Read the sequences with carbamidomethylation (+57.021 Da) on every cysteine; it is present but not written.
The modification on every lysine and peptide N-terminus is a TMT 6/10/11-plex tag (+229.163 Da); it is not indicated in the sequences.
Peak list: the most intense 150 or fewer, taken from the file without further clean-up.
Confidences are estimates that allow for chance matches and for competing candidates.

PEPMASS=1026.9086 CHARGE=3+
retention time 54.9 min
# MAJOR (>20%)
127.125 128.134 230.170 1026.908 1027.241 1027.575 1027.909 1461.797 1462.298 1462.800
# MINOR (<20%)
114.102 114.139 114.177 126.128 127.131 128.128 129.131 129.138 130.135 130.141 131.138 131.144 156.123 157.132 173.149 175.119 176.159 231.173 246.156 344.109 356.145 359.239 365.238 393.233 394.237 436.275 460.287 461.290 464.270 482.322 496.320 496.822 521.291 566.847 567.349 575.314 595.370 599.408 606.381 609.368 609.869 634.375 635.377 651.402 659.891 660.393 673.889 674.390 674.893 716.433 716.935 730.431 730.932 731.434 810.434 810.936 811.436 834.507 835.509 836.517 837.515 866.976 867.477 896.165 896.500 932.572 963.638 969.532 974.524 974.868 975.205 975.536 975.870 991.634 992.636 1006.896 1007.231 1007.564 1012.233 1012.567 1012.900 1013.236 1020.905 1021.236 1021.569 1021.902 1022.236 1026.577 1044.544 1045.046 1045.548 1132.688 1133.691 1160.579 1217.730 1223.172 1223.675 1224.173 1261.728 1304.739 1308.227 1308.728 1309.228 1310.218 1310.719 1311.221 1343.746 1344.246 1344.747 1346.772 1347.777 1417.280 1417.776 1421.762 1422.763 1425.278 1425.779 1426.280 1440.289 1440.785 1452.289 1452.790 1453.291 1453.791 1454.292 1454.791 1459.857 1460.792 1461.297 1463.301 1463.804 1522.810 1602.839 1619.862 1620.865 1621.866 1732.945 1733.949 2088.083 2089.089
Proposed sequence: YAGLKPEELPTCESLKDTIAR
Est. probability: 99%
Not ruled out: -
Matched intensity: 80% | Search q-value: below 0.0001 | Source protein: Phosphoglycerate mutase 2 (Pgam2, O70250) | Protein's organism: Mus musculus | Residues whose order the peaks leave open: P6-E7, S14-L15
What each peak is: 1027.241 (parent 3+ iso1), 1027.575 (parent 3+ iso2), 1026.908 (parent 3+), 128.134 (reporter ion), 127.125 (reporter ion), 1027.909 (parent 3+ iso3), 230.170 (whole tag), 673.889 (b8 2+), 460.287 (y4), 128.128 (reporter ion), 127.131 (reporter ion), 129.138 (reporter ion), 1619.862 (y12), 730.431 (b9 2+), 130.141 (reporter ion), 1021.569 (parent-NH3 3+ iso1), 674.390 (b8 2+ iso1), 129.131 (reporter ion), 1021.236 (parent-NH3 3+), 131.138 (reporter ion), 126.128 (reporter ion), 1620.865 (y12 iso1), 991.634 (b5), 496.320 (b5 2+), 130.135 (reporter ion), 175.119 (y1), 1310.719 (b17 2+ iso1), 810.434 (y12 2+), 730.932 (b9 2+ iso1), 1021.902 (parent-NH3 3+ iso2), 393.233 (b1), 1453.291 (b20 2+ iso1), 810.936 (y12 2+ iso1), 131.144 (reporter ion), 1453.791 (b20 2+ iso2), 1310.218 (b17 2+), 609.368 (b7 2+), 1045.046 (y16 2+ iso1), 1044.544 (y16 2+), 634.375 (b4), 464.270 (b2), 1344.246 (y20 2+ iso1), 1452.790 (b20 2+), 992.636 (b5 iso1), 1311.221 (b17 2+ iso2), 1454.292 (b20 2+ iso3), 1346.772 (b8), 1308.728 (y19 2+ iso1), 496.822 (b5 2+ iso1), 1020.905 (parent-H2O 3+), 521.291 (b3), 566.847 (y8 2+), 1343.746 (y20 2+), 1132.688 (y8), 1459.857 (b9), 1344.747 (y20 2+ iso2), 1621.866 (y12 iso2), 1308.227 (y19 2+), 365.238 (a1), 866.976 (y13 2+), 461.290 (y4 iso1), 609.869 (b7 2+ iso1), 2088.083 (y16), 867.477 (y13 2+ iso1), 674.893 (b8 2+ iso2), 1223.675 (y17 2+ iso1), 1045.548 (y16 2+ iso2), 1223.172 (y17 2+), 896.500 (y20 3+ iso1), 963.638 (a5), 2089.089 (y16 iso1), 575.314 (y5), 1309.228 (y19 2+ iso2), 1347.777 (b8 iso1), 811.436 (y12 2+ iso2), 606.381 (a4), 731.434 (b9 2+ iso2), 1732.945 (y13), 599.408 (internal AGLK), 1602.839 (y12-NH3), 1522.810 (y11), 1261.728 (y9), 1421.762 (y10), 1224.173 (y17 2+ iso2), 1733.949 (y13 iso1), 1022.236 (parent-NH3 3+ iso3), 932.572 (y6), 1217.730 (b7), 1133.691 (y8 iso1), 246.156 (y2), 635.377 (b4 iso1), 231.173 (whole tag iso1), 356.145 (internal PEE), 896.165 (y20 3+), 436.275 (a2), 567.349 (y8 2+ iso1), 1417.776 (b19 2+ iso1), 359.239 (y3), 1422.763 (y10 iso1), 1417.280 (b19 2+), 394.237 (b1 iso1)

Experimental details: Source organism: Mus musculus. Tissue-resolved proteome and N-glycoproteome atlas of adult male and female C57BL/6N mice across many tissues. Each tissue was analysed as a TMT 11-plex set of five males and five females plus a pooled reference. The sample: strain: C57BL/6N; sex: male and female mixed in TMT set. The protein sample was treated with trypsin for digestion. Mass spectrometer Orbitrap Exploris 240, fragmentation HCD.